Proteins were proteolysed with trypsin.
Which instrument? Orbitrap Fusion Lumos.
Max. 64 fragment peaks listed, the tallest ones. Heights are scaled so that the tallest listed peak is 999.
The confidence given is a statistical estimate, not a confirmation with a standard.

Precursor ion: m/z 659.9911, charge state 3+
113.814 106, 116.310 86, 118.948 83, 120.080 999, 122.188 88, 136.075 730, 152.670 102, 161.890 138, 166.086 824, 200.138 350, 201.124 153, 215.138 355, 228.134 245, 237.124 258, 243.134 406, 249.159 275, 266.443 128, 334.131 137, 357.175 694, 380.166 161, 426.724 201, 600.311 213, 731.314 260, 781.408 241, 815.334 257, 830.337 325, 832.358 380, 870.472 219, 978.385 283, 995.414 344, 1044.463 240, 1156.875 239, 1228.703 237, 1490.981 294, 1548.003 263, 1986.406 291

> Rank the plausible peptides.
- LENIEVTALYTDHQNAF | 99%

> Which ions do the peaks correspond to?
120.080 immonium F
136.075 immonium Y
166.086 y1
200.138 int(NI-28)
201.124 int(VT)
215.138 a2
228.134 int(NI)
237.124 y2
243.134 b2
357.175 b3
380.166 int(HQN)
731.314 y6
781.408 b7-18
815.334 y7-17
832.358 y7
870.472 b8
978.385 y8-17
995.414 y8

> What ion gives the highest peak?
m/z 120.080, ion immonium F, the immonium ion of phenylalanine.